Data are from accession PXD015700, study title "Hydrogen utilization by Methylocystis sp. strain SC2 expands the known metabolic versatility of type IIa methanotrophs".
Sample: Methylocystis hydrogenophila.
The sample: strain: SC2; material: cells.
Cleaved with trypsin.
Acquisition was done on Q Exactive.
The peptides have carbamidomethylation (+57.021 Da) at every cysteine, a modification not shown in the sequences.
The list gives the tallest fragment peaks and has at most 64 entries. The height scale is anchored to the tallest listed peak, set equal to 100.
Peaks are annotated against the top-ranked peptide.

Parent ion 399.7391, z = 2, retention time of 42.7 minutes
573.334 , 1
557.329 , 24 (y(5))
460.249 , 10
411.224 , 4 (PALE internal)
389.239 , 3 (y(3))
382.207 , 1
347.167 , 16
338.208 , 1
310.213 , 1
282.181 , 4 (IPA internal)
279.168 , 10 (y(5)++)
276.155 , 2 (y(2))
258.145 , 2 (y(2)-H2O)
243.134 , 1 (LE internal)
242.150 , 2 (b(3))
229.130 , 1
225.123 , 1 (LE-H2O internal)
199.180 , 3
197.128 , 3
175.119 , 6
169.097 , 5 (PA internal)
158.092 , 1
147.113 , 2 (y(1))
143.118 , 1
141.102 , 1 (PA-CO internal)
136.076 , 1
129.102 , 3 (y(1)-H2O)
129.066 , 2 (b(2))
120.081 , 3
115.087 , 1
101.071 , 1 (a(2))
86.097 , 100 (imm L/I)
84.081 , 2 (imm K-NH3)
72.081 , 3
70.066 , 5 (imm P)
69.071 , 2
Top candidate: AGIPALEK
Estimated confidence: near certain
Next best: n/a
Mods: none
Explained intensity: 75%
Bonds covered: 5 of 7
Neutral mass: 797.464 Da
Order taken from the database: A1-G2, P4-A5